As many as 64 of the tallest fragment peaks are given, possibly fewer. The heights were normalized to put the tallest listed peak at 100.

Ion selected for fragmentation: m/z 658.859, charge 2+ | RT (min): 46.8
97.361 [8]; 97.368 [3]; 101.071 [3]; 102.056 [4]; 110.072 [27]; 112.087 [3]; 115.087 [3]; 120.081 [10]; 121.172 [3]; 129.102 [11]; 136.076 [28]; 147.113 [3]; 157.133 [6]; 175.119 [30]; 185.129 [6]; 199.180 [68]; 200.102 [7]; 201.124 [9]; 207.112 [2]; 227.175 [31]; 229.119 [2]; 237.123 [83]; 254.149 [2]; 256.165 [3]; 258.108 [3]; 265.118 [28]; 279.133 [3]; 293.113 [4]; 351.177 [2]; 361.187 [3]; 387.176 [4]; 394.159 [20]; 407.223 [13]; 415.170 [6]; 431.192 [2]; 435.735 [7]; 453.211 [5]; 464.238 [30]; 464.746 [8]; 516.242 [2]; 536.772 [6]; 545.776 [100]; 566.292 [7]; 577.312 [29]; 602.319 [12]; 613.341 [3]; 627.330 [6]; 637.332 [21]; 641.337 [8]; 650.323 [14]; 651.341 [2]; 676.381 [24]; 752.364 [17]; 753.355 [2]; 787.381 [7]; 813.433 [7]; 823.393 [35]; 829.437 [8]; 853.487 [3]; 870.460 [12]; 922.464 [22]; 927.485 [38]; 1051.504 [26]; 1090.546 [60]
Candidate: LIYGGHVISMAR [confident]
Elemental formula: C59H97N17O15S; Theoretical neutral mass: 1315.7071 Da; Intensity explained: 54%; Protein: L-erythro-3-methylmalyl-CoA dehydratase (Pden_0566, A1AZI4); Species: Paracoccus denitrificans; Neutral mass: 1315.703 Da; Order not shown by the fragments: S9-A11
Fragment matches:
110.072: imm(H)
112.087: imm(R-NH3)
136.076: imm(Y)
175.119: y_1
199.180: a_2
201.124: int IS
227.175: b_2
351.177: int GGHV
407.223: y_7++
415.170: int YGGH
435.735: y_8++
536.772: y_10-H2O++
545.776: y_10++
577.312: y_5
602.319: y_11++
613.341: a_6
641.337: b_6
676.381: y_6
813.433: y_7
853.487: b_8
870.460: y_8
927.485: y_9
1090.546: y_10

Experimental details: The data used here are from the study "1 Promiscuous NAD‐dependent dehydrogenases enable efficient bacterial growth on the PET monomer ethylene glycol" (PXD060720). This one is from Paracoccus denitrificans SD1. Protease: trypsin. Instrument used: Orbitrap Exploris 480. Fragmentation used: HCD.